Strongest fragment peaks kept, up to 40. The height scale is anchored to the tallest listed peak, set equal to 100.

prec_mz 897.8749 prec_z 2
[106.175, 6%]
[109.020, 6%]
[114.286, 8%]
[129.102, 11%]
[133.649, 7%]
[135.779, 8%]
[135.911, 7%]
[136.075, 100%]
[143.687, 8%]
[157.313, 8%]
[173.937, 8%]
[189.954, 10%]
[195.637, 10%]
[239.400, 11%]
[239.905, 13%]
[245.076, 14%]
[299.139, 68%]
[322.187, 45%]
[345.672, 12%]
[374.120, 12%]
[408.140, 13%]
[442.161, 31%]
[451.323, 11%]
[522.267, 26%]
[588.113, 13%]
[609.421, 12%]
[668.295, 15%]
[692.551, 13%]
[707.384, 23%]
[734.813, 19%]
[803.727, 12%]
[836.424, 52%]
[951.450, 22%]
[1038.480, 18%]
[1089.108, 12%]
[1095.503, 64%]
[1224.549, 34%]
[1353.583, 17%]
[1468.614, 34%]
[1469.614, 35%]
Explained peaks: immonium Y 136.075, a2 299.139, y10 1095.503, y7 836.424, y2 322.187, y13 M+1 1469.614, y13 1468.614, y11 1224.549, b3 442.161, y4 522.267, y6 707.384, y8 951.450, y13^2 734.813, y9 1038.480, y12 1353.583, y12-H2O^2 668.295, int(DE) 245.076, int(YDE) 408.140, int(DEE) 374.120
Best match: YYDEEGSDEGKAEFR
Confidence in the match: confident
Theoretical neutral mass: 1793.7380 Da
Intensity explained: 76%
Bonds covered: 10 of 14

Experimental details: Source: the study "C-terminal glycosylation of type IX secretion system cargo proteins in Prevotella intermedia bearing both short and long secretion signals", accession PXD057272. Sample from Prevotella intermedia ATCC 25611 = DSM 20706. Sample conditions: strain: ATCC 25611; medium: brain-heart infusion and tryptic soy broth with hemin, vitamin K and cysteine; time: 24 h growth. The protein sample was treated with trypsin for digestion. Instrument for these spectra: Orbitrap Fusion Lumos.